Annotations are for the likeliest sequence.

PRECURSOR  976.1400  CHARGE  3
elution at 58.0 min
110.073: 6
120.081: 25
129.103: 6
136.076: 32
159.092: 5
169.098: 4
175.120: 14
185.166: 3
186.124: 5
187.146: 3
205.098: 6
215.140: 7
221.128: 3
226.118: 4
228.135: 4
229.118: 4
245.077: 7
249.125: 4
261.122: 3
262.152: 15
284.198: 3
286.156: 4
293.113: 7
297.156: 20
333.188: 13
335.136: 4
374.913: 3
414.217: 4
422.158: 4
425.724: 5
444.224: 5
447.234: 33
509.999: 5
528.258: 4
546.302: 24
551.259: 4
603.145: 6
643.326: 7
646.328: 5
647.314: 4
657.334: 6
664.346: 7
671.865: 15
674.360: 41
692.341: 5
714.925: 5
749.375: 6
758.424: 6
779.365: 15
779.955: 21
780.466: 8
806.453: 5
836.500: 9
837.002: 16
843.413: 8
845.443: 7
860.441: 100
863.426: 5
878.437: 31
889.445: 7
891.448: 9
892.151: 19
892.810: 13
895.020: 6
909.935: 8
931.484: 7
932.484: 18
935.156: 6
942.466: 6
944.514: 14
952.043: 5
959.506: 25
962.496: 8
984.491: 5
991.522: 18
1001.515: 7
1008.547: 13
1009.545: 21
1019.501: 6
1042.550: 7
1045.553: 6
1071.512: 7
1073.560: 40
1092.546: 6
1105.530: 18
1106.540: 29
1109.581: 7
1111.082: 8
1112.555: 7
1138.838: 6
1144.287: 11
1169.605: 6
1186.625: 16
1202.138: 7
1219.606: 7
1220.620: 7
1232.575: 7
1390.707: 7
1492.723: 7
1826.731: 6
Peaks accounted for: 175.120 is y1; 262.152 is y2; 333.188 is y3; 447.234 is y4; 546.302 is y5; 674.360 is y6; 860.441 is y7; 959.506 is y8; 1073.560 is y9; 1186.625 is y10; 249.125 is b2; 692.341 is b6; 891.448 is b8; 657.334 is y6-NH3; 843.413 is y7-NH3; 1169.605 is y10-NH3; 221.128 is a2; 664.346 is a6; 297.156 is internal PAQ; 414.217 is internal VWQ; 422.158 is internal EYE; 444.224 is internal PAQF; 528.258 is internal NVWQ; 643.326 is internal PAQFQA; 120.081 is imm F; 136.076 is imm Y; 159.092 is imm W
Proposed sequence: FTPAQFQAALDEYEELNVWQVNASR
How sure: 0.99
Mods: none; Molecular formula: C132H192N34O42; Precursor mass error: +1.7 ppm; Share of listed intensity explained: 44%; Cleavages seen: 13 of 24; Observed mass: 2925.398 Da; Order taken from the database: F1-T2, P3-F6, Q7-A8, A9-E15

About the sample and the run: Organism: Homo sapiens. Acquired with HCD fragmentation.